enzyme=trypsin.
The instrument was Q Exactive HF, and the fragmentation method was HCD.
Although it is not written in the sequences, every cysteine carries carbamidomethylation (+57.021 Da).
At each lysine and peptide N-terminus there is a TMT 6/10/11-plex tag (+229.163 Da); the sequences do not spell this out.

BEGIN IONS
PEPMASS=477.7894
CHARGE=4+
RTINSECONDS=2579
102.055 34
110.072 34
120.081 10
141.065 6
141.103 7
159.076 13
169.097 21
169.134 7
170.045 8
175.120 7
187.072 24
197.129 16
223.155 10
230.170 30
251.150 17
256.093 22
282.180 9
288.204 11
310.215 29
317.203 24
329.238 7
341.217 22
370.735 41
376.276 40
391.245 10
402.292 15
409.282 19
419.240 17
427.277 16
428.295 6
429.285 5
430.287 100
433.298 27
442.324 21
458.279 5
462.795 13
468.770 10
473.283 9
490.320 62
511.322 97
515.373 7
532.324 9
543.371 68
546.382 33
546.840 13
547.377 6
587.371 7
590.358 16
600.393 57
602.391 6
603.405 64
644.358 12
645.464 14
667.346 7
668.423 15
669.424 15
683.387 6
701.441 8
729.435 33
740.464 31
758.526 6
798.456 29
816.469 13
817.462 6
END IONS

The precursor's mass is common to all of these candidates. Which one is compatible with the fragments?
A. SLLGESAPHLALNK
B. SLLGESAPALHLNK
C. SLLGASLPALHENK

B, namely SLLGESAPALHLNK. b and y ions matched: 15 for A, 18 for B and 7 for C.

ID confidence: 99%
Fragment annotation: 376.276 y1 | 490.320 y2 | 603.405 y3 | 740.464 y4 | 370.735 y4++ | 427.277 y5++ | 462.795 y6++ | 511.322 y7++ | 341.217 y7+++ | 546.840 y8++ | 590.358 y9++ | 683.387 y11++ | 317.203 b1 | 430.287 b2 | 543.371 b3 | 600.393 b4 | 729.435 b5 | 816.469 b6 | 798.456 b6-H2O | 402.292 a2 | 515.373 a3 | 701.441 a5 | 473.283 p-H2O++++ | 141.065 internal SA-H2O | 141.103 internal AP-CO | 159.076 internal SA | 169.097 internal AP | 187.072 internal GE | 223.155 internal LH-CO | 251.150 internal LH | 282.180 internal PAL | 419.240 internal PALH | 532.324 internal PALHL | 102.055 E immonium | 110.072 H immonium | 230.170 intact tag